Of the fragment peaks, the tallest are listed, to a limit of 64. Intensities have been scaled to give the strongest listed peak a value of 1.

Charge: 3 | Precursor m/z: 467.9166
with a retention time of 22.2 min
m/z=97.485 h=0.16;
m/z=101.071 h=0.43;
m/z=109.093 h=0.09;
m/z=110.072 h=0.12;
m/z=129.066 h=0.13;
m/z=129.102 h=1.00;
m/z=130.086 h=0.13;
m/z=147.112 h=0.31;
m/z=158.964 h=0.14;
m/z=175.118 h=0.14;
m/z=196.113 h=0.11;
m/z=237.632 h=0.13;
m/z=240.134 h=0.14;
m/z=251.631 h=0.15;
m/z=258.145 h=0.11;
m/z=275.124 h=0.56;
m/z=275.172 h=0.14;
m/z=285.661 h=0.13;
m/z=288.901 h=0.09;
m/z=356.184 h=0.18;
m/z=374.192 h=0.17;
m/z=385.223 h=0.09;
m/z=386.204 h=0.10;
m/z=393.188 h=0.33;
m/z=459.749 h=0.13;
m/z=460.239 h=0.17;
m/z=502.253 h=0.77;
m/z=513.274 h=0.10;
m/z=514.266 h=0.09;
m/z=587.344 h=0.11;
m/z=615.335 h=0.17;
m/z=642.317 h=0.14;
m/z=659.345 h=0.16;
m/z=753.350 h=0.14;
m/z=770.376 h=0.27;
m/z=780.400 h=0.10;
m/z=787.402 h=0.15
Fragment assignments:
101.071	imm(Q)
110.072	imm(H)
129.102	y1-H2O
130.086	y1-NH3
147.112	y1
251.631	b4++
258.145	y2-NH3
275.124	b2
275.172	y2
356.184	b3-H2O
374.192	b3
386.204	y3-NH3
502.253	b4
513.274	y4-H2O
514.266	y4-NH3
615.335	b5
642.317	y5-NH3
659.345	y5
770.376	y6-NH3
787.402	y6
ID: HHVQIQQQQQK (confident)
Chemical formula: C59H96N22O18 | Theoretical neutral mass: 1400.7273 Da | Precursor mass error: +0.5 ppm | Cleavages seen: 7 of 10 | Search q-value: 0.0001 | From protein: SWI/SNF chromatin-remodeling complex subunit SNF5 (SNF5, P18480) | Residues: 213-223 | Protein's organism: Saccharomyces cerevisiae | Measured neutral mass: 1400.728 Da | Residues the ladder does not order: none

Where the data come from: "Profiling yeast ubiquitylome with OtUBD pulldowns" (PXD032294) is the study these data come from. The sample under study is from Saccharomyces cerevisiae. The sample: material: whole cell lysate, affinity pulldown eluate; medium: YPD; time: mid-exponential phase. Proteins were proteolysed with trypsin. Note that the instrument was Q Exactive.